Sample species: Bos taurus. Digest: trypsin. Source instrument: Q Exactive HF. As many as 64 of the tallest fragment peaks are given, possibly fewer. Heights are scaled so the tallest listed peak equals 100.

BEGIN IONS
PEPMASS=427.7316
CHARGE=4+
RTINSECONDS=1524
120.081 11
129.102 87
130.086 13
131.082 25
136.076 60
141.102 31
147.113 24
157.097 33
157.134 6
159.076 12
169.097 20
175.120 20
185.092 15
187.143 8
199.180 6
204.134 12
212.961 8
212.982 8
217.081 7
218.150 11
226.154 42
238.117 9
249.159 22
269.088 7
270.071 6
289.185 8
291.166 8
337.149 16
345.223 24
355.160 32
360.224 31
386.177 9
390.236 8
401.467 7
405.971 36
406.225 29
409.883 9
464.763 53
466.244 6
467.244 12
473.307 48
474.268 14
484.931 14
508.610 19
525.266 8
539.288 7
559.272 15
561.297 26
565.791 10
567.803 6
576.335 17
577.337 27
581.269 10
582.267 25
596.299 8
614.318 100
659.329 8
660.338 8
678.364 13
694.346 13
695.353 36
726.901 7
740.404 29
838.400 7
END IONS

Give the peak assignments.
147.113 y1, 204.134 y2, 291.166 y3, 390.236 y4, 659.329 y7, 464.763 y9 2+, 565.791 y11 2+, 614.318 y12 2+, 409.883 y12 3+, 678.364 y13 2+, 484.931 y14 3+, 508.610 y15 3+, 405.971 y16 4+, 185.092 b2, 129.102 y1-H2O, 130.086 y1-NH3, 238.117 b3-H2O, 561.297 b6-NH3, 157.097 a2, 525.266 internal PKPSD, 406.225 y16 4+ M+1

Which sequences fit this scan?
SPAPKPSDLRPGDVSGK (almost certain)